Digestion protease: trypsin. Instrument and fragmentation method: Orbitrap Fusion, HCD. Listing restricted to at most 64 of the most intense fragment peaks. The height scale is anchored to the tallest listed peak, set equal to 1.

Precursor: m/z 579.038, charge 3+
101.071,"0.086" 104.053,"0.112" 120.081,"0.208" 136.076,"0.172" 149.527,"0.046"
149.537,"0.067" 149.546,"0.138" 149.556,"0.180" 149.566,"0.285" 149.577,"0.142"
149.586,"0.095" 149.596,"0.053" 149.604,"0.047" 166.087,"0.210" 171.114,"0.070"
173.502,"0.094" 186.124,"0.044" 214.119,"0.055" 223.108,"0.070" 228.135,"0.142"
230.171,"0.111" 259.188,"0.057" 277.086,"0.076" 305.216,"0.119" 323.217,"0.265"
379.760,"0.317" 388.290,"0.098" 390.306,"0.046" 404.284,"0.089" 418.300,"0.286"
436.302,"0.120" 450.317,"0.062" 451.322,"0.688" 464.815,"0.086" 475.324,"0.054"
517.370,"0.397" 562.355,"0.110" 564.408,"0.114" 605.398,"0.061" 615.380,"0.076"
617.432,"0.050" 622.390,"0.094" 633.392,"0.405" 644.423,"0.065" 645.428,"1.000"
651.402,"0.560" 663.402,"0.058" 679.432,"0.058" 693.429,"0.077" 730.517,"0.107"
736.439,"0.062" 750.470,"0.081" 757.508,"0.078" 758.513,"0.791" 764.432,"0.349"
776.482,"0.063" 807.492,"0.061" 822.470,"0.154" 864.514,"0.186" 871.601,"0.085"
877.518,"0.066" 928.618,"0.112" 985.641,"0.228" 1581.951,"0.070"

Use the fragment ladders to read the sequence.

Neutral precursor mass: 1734.092 Da, from m/z 579.038 at charge 3+.

y ladder (C-terminus first), start = water + proton (19.018):
y1 451.322: +432.304 = K(+304.21)
y3 651.402: +200.080 = tentatively A + E, order unknown
y4 750.470: +99.068 = V
y5 807.492: +57.022 = G
y6 864.514: +57.022 = G
Last y ion to MH+: 870.59 = an unassigned stretch

Stepping through the b ions from the N-terminus, beginning from a proton (1.007):
b1 418.300: +417.293 = L/I with the terminal +304.21
b2 517.370: +99.070 = V
b3 645.428: +128.058 = Q
b4 758.513: +113.085 = L/I
b5 871.601: +113.088 = L/I
b6 928.618: +57.017 = G
b7 985.641: +57.023 = G

Sequence with mass gaps: (tmtpro)-LVQLLGGV[200.080 Da]K(tmtpro). Mass does not tell L from I, so L stands for either.

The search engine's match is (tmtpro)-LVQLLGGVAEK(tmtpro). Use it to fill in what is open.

Gap 200.080 -> AE (200.080)
The whole peptide comes to 1734.090 Da, against 1734.092 measured.

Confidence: near certain, 99%
Identified fragments:
451.322 → y1
651.402 → y3
750.470 → y4
807.492 → y5
864.514 → y6
418.300 → b1
517.370 → b2
645.428 → b3
758.513 → b4
871.601 → b5
928.618 → b6
985.641 → b7
562.355 → y2-H2O
633.392 → y3-H2O
390.306 → a1
617.432 → a3
730.517 → a4
171.114 → int. LG
214.119 → int. GGV
228.135 → int. VQ
101.071 → immonium Q
305.216 → intact tag